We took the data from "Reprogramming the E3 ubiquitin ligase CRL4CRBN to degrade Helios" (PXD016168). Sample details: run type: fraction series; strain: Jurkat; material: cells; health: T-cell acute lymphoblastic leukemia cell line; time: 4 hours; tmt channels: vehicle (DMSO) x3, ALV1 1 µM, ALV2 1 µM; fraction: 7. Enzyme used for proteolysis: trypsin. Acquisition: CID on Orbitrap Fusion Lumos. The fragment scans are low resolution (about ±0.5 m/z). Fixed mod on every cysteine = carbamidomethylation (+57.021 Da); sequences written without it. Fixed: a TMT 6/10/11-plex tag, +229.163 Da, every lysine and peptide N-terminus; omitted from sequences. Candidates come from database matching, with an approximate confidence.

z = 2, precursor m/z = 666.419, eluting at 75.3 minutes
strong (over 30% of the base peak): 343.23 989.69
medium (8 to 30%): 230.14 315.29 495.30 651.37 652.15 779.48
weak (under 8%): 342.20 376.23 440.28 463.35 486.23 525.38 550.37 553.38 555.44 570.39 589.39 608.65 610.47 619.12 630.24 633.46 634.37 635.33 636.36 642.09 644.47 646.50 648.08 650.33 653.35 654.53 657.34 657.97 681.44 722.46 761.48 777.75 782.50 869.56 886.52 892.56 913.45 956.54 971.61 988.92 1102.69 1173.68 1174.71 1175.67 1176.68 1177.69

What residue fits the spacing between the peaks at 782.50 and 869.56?
The difference is 87.06, which corresponds to serine (S), residue mass 87.03.

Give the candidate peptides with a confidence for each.
LPLGATSSK
Certainty: secure

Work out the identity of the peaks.
a1 = 315.29; b1 = 343.23; y1 = 376.23; y2 = 463.35; y8++ = 495.30; y3 = 550.37; b3 = 553.38; b4 = 610.47; y4 = 651.37; p-H2O++ = 657.34; b5 = 681.44; y5 = 722.46; y6 = 779.48; b6 = 782.50; b7 = 869.56; y7 = 892.56; b8 = 956.54; y8-H2O = 971.61; y8 = 989.69

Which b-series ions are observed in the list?
b1, b3, b4, b5, b6, b7 and b8.

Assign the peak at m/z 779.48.
The ion observed at m/z 779.48 is y6. It represents the last 6 residues (GATSSK), charge 1+.

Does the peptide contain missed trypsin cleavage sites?
No missed sites.